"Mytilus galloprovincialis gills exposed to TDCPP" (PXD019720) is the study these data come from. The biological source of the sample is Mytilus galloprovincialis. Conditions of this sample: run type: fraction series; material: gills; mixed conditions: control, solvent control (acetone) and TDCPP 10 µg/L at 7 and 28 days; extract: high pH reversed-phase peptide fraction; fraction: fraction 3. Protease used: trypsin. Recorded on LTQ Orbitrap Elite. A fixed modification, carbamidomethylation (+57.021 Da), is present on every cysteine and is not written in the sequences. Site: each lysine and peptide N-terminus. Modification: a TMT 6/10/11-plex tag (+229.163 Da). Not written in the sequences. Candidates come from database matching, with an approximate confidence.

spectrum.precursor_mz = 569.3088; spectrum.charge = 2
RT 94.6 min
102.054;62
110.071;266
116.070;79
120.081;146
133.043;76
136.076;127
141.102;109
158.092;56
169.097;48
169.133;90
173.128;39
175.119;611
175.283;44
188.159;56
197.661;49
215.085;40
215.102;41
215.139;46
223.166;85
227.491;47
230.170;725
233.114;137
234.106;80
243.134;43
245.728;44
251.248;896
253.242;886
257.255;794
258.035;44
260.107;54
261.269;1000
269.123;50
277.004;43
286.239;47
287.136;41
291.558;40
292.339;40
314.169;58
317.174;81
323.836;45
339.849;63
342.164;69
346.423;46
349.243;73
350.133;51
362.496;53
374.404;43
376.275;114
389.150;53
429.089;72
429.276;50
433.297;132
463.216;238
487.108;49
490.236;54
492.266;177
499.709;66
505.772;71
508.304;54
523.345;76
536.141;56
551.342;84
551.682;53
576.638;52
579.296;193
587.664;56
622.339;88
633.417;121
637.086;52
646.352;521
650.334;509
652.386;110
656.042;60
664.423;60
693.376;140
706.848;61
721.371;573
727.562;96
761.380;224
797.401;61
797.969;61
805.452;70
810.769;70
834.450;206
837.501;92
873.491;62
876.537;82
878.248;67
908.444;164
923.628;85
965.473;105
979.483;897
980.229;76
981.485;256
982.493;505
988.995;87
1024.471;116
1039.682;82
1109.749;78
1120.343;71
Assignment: FDSAALER, almost certain
Mods: only the fixed ones; Elemental formula: C47[13C]4H81N12[15N]O16; Mass error: +0.1 ppm; Taxon: Mytilus galloprovincialis; Order not shown by the fragments: none
Marked peaks:
| m/z | ion |
|---|---|
| 230.170 | intact tag |
| 175.119 | y1 |
| 721.371 | b5 |
| 646.352 | y6 |
| 650.334 | b4 |
| 761.380 | y7 |
| 834.450 | b6 |
| 579.296 | b3 |
| 492.266 | b2 |
| 120.081 | F immonium |
| 693.376 | a5 |
| 622.339 | a4 |
| 349.243 | a1 |
| 102.054 | E immonium |
| 314.169 | internal ALE |
| 158.092 | y1-NH3 |
| 287.136 | y2-NH3 |